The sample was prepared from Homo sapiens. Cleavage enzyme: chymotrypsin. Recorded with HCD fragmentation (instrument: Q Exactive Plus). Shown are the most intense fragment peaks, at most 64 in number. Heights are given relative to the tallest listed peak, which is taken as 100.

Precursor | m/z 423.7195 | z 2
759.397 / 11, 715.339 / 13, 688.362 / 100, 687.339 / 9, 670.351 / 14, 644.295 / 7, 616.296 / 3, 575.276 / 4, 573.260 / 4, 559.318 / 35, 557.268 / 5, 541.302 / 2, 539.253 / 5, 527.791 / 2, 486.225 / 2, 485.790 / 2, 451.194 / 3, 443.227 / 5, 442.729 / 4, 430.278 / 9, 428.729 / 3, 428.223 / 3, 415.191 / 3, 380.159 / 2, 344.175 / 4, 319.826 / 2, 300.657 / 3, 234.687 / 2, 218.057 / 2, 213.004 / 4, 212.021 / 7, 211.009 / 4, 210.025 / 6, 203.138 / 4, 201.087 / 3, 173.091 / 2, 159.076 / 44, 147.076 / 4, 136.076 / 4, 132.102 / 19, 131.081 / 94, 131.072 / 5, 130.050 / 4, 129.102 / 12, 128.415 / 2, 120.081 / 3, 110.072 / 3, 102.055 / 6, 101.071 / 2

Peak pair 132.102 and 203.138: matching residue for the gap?
Measured gap 71.036 versus residue mass 71.037: a match to alanine (A).

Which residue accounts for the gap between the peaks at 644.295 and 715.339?
Observed difference: 71.044. Matching residue: alanine (A). Residue mass: 71.037.

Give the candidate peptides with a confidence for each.
SAEERAAL
Probability correct: 0.99

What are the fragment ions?
132.102 = y1; 203.138 = y2; 430.278 = y4; 559.318 = y5; 688.362 = y6; 759.397 = y7; 159.076 = b2; 573.260 = b5; 644.295 = b6; 715.339 = b7; 541.302 = y5-H2O; 670.351 = y6-H2O; 131.081 = a2; 687.339 = a7; 173.091 = internal AE-CO; 201.087 = internal AE; 415.191 = internal EER; 428.223 = internal ERAA; 102.055 = immonium E

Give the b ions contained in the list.
b2, b5, b6 and b7.

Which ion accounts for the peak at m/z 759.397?
At m/z 759.397 the ion is y7, which denotes the last 7 residues (AEERAAL), charge 1+.